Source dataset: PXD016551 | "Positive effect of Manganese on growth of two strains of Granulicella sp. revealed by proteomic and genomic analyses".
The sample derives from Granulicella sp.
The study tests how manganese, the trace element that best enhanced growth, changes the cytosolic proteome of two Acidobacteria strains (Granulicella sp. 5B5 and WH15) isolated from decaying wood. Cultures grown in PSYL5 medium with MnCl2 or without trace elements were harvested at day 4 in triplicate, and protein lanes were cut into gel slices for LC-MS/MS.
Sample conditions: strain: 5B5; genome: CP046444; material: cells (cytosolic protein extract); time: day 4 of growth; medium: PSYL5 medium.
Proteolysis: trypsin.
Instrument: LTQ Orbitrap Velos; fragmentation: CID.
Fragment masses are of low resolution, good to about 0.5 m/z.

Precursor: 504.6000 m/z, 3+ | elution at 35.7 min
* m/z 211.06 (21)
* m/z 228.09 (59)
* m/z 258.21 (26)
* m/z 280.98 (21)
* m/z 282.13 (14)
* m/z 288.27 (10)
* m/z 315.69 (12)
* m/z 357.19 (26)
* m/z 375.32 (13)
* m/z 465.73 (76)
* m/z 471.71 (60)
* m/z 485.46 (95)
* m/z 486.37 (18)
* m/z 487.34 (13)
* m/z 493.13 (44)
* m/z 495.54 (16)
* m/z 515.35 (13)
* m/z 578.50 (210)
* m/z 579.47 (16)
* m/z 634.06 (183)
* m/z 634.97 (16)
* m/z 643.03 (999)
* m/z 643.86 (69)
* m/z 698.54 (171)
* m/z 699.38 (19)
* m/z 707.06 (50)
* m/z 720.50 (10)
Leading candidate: VQEGEPLEN(deam)ALRR (near certain, 98%)
Modified residues: deamidation on N9
Elemental formula: C63H106N20O23
Mass error: +2.8 ppm
Cleavages seen: 5 of 12
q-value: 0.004
Source protein: Small ribosomal subunit protein bS21 (rpsU, A0A7W7ZC72)
Position in protein: 6-18
Annotation: [(643.03, "y11²⁺"), (578.50, "y10²⁺"), (634.06, "y11-H2O²⁺"), (485.46, "y8²⁺"), (471.71, "y12³⁺"), (228.09, "b2"), (707.06, "y12²⁺"), (258.21, "y4²⁺"), (357.19, "b3"), (211.06, "b2-NH3")]